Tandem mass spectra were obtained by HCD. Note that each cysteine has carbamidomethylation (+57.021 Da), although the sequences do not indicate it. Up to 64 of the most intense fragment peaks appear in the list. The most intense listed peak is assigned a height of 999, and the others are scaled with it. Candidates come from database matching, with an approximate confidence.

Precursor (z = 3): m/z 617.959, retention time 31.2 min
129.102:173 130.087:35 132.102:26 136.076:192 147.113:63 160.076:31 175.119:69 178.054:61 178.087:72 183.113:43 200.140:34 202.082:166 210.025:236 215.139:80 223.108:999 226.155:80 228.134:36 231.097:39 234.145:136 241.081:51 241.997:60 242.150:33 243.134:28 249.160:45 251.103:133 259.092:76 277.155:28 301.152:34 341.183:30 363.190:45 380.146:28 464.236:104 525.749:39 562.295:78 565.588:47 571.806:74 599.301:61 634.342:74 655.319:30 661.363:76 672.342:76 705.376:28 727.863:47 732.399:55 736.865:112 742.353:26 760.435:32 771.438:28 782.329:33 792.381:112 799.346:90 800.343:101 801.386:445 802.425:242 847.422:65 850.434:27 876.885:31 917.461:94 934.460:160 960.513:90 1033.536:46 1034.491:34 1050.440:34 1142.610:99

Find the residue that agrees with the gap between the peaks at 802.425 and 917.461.
The interval measures 115.036 and matches aspartate (D), residue mass 115.027.

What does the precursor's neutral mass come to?
M = (m/z − 1.00728) × 3 = 1850.855 Da.

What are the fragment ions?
{"a2": 223.11, "y15++": 801.39, "y8": 802.43, "imm Y": 136.08, "y1-H2O": 129.10, "int(SN)": 202.08, "y2": 234.15, "b2": 251.10, "y15-H2O++": 792.38, "y14++": 736.87, "y4": 464.24, "y11": 1142.61, "y9": 917.46, "int(PK)": 226.16, "int(EE)": 259.09, "y13++": 672.34, "y11++": 571.81, "y6": 634.34, "y1": 147.11, "int(EE-H2O)": 241.08, "y14-H2O++": 727.86, "y3": 363.19, "int(TE)": 231.10, "y1-NH3": 130.09, "b9": 1050.44, "int(AAV)": 242.15, "int(PKD)": 341.18, "b3": 380.15, "y7": 705.38}

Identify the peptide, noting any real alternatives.
SYEESNPKDPAAVTESK (0.99)